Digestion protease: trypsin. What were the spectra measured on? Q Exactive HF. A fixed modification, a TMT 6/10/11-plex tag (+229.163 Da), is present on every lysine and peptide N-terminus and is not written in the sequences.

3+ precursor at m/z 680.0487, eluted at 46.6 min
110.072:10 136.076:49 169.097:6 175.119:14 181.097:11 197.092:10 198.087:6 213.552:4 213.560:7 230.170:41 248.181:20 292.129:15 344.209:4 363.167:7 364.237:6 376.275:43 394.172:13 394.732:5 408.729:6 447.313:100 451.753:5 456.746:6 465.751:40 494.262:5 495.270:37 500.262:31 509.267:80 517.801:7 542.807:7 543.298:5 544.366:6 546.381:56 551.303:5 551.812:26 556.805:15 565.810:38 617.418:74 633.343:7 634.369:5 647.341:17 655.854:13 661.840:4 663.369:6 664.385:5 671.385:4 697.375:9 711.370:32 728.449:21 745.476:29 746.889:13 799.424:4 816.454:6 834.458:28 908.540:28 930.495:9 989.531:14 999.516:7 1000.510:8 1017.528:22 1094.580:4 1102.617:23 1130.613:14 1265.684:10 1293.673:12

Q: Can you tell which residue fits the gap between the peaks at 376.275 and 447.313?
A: Peak-to-peak difference 71.038; matches alanine (A), residue mass 71.037.

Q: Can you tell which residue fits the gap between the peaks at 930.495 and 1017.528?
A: The residue mass of serine (S) is 87.032, which matches the gap of 87.033.

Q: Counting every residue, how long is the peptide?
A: Length: 15 residues.

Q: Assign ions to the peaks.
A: 376.275 y1; 447.313 y2; 546.381 y3; 617.418 y4; 745.476 y5; 908.540 y6; 816.454 b6; 408.729 b6++; 930.495 b7; 465.751 b7++; 1017.528 b8; 509.267 b8++; 1130.613 b9; 565.810 b9++; 1293.673 b10; 647.341 b10++; 711.370 b11++; 746.889 b12++; 728.449 y5-NH3; 799.424 b6-NH3; 456.746 b7-H2O++; 999.516 b8-H2O; 500.262 b8-H2O++; 556.805 b9-H2O++; 989.531 a8; 1102.617 a9; 1265.684 a10; 292.129 int(YQ); 363.167 int(YQA); 136.076 immonium Y; 230.170 intact tag

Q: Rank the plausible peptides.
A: {"RGSNATNSLYQAVAK": "99%"}

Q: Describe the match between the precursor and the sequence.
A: Calc. m/z 680.0530, error -6.4 ppm.

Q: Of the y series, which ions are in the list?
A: y1, y2, y3, y4, y5 and y6.

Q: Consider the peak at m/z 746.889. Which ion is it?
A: m/z 746.889 = b12++; the first 12 residues (RGSNATNSLYQA), charge 2+.